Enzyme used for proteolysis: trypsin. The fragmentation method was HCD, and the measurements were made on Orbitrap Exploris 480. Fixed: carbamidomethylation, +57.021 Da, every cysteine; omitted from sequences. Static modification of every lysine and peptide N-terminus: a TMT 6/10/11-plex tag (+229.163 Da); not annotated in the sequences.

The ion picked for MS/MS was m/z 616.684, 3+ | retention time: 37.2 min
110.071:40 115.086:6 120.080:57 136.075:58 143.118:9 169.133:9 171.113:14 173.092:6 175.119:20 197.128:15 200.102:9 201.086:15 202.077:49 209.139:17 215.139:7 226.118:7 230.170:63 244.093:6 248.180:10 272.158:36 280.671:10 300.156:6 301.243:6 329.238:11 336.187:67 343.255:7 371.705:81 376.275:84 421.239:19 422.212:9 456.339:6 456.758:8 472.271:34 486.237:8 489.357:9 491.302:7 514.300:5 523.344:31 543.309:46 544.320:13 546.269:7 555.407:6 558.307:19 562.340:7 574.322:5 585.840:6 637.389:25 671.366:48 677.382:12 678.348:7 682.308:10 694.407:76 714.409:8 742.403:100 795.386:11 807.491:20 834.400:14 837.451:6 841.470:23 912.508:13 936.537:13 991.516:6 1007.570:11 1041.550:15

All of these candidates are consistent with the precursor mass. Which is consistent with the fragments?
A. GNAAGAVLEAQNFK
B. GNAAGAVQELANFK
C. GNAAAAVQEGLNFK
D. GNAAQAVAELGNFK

D, sequence GNAAQAVAELGNFK. Tally of matched b and y ions: 6 for A, 6 for B, 9 for C and 14 for D.

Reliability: 99%
Fragment assignments: 120.080 (imm F) | 143.118 (internal AV-CO) | 171.113 (internal AV) | 173.092 (internal AE-CO) | 200.102 (internal AQ) | 201.086 (internal AE) | 230.170 (tag ion) | 300.156 (internal VAE) | 376.275 (y1) | 472.271 (b3) | 523.344 (y2) | 543.309 (b4) | 637.389 (y3) | 671.366 (b5) | 677.382 (y4-NH3) | 694.407 (y4) | 714.409 (a6) | 742.403 (b6) | 807.491 (y5) | 841.470 (b7) | 912.508 (b8) | 936.537 (y6) | 1007.570 (y7) | 1041.550 (b9)